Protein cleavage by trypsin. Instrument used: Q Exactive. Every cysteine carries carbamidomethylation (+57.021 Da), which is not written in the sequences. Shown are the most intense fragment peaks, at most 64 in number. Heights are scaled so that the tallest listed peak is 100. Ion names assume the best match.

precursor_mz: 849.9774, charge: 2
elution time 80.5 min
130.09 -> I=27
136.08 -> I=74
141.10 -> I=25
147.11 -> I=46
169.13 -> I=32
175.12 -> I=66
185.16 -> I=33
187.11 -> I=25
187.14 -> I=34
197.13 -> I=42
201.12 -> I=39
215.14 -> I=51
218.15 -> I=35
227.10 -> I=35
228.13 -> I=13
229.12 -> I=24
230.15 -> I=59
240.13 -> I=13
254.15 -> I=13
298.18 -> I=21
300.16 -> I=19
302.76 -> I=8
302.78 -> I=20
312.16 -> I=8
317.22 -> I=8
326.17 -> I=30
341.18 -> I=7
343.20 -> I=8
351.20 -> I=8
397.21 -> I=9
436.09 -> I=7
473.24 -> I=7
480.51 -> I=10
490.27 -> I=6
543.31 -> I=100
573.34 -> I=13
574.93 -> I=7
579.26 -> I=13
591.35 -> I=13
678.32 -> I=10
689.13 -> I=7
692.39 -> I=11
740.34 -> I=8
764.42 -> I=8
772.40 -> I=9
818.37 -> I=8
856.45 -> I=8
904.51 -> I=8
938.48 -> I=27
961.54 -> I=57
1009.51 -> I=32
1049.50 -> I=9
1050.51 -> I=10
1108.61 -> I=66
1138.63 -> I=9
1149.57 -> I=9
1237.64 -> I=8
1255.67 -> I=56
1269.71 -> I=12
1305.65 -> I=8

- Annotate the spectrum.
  [(147.11, "y1+"), (218.15, "y2+"), (317.22, "y3+"), (543.31, "y5+"), (904.51, "y8+"), (961.54, "y9+"), (1108.61, "y10+"), (1255.67, "y11+"), (692.39, "y12++"), (215.14, "b2+"), (591.35, "b5+"), (130.09, "y1-NH3+"), (201.12, "y2-NH3+"), (197.13, "b2-H2O+"), (298.18, "b3-H2O+"), (573.34, "b5-H2O+"), (1138.63, "b10-H2O+"), (187.14, "a2+"), (227.10, "int PE"), (229.12, "int EV"), (230.15, "int TK"), (300.16, "int EVA"), (326.17, "int PEV"), (397.21, "int PEVA")]

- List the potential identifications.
  LTTKFFGTFLPEVAK
Conf.: almost certain, 99%

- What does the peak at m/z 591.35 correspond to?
  m/z 591.35 = b5+; the first 5 residues (LTTKF), charge 1+.

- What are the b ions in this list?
  b2 and b5.